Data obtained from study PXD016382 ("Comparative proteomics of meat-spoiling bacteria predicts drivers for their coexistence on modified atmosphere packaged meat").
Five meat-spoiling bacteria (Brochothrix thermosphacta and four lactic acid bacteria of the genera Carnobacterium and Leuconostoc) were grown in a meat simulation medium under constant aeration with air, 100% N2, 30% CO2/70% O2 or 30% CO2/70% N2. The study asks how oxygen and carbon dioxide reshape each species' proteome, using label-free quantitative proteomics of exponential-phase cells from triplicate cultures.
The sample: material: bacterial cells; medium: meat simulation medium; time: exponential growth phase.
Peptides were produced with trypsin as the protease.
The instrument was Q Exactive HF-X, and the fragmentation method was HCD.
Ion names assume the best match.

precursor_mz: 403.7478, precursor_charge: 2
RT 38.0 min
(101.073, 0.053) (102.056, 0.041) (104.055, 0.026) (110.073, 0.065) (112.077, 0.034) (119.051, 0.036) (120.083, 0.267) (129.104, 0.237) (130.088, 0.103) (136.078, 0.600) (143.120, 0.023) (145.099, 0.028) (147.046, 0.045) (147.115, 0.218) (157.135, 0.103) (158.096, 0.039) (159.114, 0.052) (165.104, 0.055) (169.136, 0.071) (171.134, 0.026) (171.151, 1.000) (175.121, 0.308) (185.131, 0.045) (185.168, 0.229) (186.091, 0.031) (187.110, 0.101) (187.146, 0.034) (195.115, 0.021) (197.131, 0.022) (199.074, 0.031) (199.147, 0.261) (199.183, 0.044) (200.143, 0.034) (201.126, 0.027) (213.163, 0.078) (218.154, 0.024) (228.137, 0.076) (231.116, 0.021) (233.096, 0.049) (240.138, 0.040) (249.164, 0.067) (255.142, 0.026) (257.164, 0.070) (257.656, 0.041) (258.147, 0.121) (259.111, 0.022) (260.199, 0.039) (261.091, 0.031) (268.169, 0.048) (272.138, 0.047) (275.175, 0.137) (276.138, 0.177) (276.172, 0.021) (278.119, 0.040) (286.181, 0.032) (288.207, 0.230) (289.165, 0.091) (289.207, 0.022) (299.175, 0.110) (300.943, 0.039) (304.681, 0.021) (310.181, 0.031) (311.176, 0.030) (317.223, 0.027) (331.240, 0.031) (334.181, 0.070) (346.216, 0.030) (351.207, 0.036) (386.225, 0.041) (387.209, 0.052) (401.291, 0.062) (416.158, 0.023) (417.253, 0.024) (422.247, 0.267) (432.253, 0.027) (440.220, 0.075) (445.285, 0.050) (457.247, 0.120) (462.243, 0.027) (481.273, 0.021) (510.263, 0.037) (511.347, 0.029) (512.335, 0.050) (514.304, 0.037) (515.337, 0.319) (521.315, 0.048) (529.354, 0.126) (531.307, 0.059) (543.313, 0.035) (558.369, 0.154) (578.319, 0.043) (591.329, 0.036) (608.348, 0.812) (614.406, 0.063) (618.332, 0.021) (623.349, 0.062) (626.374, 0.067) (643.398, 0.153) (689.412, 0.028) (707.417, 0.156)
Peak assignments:
mz,ion
147.115,y1
275.175,y2
422.247,y3
521.315,y4
608.348,y5
304.681,y5^2
707.417,y6
199.147,b2
286.181,b3
129.104,y1-18
130.088,y1-17
257.164,y2-18
258.147,y2-17
689.412,y6-18
268.169,b3-18
171.151,a2
334.181,SVF internal
462.243,SVFQ internal
101.073,imm(Q)
120.083,imm(F)
Hits:
1. VVSVFQK: 99%
Mods: none; Monoisotopic mass: 805.4698 Da; Intensity explained: 42%
Probably co-isolated: KAEQPVLNALK, 3+, precursor 404.25. Ions: b2 200.143, y2 260.199, y3 331.240, y4 445.285, b4 457.247, y5 558.369